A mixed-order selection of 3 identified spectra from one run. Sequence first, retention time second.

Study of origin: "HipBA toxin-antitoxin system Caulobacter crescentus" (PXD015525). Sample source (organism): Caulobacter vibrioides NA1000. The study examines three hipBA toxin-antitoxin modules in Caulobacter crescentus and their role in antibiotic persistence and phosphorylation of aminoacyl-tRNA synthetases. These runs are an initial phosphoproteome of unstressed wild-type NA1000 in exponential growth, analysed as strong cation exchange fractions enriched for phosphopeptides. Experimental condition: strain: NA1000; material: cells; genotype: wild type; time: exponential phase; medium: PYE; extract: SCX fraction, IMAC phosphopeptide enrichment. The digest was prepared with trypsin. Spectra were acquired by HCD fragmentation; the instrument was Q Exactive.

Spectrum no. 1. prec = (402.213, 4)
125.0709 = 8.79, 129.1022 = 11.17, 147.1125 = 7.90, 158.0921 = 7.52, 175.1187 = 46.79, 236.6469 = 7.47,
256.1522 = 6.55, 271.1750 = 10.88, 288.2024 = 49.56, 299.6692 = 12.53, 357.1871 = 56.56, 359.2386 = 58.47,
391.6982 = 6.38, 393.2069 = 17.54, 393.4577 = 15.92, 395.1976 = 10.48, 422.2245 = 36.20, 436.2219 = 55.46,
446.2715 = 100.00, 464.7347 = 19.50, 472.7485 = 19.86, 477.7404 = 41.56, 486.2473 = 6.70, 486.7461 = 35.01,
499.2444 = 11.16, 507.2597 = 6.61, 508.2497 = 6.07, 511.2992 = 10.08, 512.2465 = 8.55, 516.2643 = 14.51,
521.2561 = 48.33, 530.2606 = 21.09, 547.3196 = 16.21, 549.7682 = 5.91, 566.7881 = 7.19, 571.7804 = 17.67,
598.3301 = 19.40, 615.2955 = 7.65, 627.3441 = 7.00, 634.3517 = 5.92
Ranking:
- GRDRLDSATSTSALR (99%)
Fragment ions: 446.2715 [y4+], 359.2386 [y3+], 357.1871 [b6++], 436.2219 [b8++], 288.2024 [y2+], 521.2561 [b10-H2O++], 175.1187 [y1+], 477.7404 [b9-H2O++], 486.7461 [b9++], 530.2606 [b10++], 571.7804 [b11-H2O++], 547.3196 [y5+], 271.1750 [y2-NH3+], 615.2955 [b12-H2O++], 158.0921 [y1-NH3+], 391.6982 [b7-H2O++], 634.3517 [y6+]
Eluted at 14.4 min

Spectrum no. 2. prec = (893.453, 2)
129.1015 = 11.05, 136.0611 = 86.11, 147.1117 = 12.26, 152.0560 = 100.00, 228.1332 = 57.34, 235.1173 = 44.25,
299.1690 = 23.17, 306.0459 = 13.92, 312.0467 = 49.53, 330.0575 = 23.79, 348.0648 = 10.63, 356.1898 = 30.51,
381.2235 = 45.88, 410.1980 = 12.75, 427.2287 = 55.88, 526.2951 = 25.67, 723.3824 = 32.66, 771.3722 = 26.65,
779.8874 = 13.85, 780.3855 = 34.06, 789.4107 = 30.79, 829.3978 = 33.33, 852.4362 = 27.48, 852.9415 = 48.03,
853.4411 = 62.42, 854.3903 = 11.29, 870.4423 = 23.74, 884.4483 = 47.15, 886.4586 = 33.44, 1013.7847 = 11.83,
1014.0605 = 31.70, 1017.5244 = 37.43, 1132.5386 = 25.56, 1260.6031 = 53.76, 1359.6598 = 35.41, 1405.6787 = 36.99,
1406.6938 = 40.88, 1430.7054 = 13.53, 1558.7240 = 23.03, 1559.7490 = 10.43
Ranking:
- VQQAVQDFFGREPHK (99%)
Fragment ions: 228.1332 [b2+], 427.2287 [b4+], 1260.6031 [y10+], 884.4483 [p-H2O++], 381.2235 [y3+], 235.1173 [int(PH)], 1406.6938 [b12+ isotope], 1017.5244 [y8+], 1405.6787 [b12+], 1359.6598 [y11+], 723.3824 [y6+], 356.1898 [b3+], 852.4362 [y7-H2O+], 771.3722 [y13-NH3++], 526.2951 [b5+], 1132.5386 [y9+], 870.4423 [y7+], 299.1690 [int(QAV)], 779.8874 [y13++], 1430.7054 [y12+], 410.1980 [b4-NH3+], 147.1117 [y1+], 129.1015 [y1-H2O+]
Eluted at 20.5 min

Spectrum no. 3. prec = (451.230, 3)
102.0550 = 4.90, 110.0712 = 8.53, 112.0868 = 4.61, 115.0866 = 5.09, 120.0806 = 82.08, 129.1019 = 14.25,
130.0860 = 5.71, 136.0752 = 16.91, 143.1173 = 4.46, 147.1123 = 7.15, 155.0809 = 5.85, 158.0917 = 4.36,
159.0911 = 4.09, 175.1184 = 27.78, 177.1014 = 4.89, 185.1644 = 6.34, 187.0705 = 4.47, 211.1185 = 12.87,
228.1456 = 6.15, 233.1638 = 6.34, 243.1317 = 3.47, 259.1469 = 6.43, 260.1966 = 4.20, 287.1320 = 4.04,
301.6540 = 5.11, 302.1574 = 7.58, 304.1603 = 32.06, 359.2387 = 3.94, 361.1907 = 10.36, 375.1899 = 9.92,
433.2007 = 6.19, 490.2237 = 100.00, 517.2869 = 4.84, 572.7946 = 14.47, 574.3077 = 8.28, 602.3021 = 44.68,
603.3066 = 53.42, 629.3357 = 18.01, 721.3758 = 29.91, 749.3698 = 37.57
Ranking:
- ARPGYGFLGEER (99%)
Fragment ions: 490.2237 [y4+], 120.0806 [imm. F], 603.3066 [y5+], 602.3021 [b6+], 749.3698 [b7+], 304.1603 [y2+], 721.3758 [a7+], 175.1184 [y1+], 136.0752 [imm. Y], 211.1185 [b2-NH3+], 375.1899 [b7++], 574.3077 [a6+], 302.1574 [y5++], 433.2007 [y3+], 228.1456 [b2+], 155.0809 [int(PG)], 301.6540 [b6++], 102.0550 [imm. E], 112.0868 [imm. R-NH3], 187.0705 [int(GE)], 158.0917 [y1-NH3+], 287.1320 [y2-NH3+]
Eluted at 20.2 min